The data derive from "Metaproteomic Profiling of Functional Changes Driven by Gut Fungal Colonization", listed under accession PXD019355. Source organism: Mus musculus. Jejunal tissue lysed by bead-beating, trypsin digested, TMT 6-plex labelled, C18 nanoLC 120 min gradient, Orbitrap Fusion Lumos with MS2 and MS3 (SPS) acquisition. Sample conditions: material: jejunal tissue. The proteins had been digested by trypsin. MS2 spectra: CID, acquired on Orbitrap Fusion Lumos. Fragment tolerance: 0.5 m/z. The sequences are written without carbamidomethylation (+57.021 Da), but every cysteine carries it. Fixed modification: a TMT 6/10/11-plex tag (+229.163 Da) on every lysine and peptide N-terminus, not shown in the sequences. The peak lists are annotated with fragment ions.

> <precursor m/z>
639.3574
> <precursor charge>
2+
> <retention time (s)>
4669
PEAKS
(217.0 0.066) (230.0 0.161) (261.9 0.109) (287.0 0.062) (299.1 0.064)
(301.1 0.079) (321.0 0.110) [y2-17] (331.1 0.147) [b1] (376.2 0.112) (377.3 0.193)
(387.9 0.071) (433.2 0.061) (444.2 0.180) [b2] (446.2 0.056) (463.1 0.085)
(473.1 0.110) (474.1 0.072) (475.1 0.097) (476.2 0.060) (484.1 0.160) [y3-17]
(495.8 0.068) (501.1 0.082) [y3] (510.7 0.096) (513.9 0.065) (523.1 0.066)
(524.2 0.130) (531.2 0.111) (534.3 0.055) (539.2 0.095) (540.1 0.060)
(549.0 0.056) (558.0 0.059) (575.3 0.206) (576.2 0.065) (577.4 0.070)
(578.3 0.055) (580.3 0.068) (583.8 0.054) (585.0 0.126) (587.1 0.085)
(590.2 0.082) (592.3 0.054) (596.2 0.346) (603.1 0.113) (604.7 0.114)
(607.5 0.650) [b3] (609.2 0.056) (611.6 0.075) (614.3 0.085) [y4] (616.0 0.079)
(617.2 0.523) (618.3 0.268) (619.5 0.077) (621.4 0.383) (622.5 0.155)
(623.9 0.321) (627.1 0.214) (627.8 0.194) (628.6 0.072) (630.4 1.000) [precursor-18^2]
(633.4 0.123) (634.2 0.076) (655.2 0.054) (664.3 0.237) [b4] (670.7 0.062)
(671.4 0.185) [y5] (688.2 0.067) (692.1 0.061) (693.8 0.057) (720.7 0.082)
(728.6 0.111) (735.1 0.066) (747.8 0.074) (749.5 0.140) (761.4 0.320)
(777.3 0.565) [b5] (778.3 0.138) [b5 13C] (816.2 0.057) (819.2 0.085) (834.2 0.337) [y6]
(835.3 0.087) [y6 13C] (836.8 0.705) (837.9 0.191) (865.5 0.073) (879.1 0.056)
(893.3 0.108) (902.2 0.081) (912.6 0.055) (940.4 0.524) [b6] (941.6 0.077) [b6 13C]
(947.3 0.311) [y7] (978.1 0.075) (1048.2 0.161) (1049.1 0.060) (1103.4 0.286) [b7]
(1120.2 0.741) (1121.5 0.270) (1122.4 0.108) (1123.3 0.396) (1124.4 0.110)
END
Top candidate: TLYGIYYR, 0.99
Mods: only the fixed ones
Molecular formula: C59[13C]4H93N12[15N]O15
Monoisotopic mass: 1276.7019 Da
Error: -1.3 ppm
Explained intensity: 32%
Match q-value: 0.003
Source protein: Colipase (Clps, Q9CQC2)
Position in protein: 71-78
Protein's organism: Mus musculus
Measured neutral mass: 1276.700 Da
Stretches of unproven order: none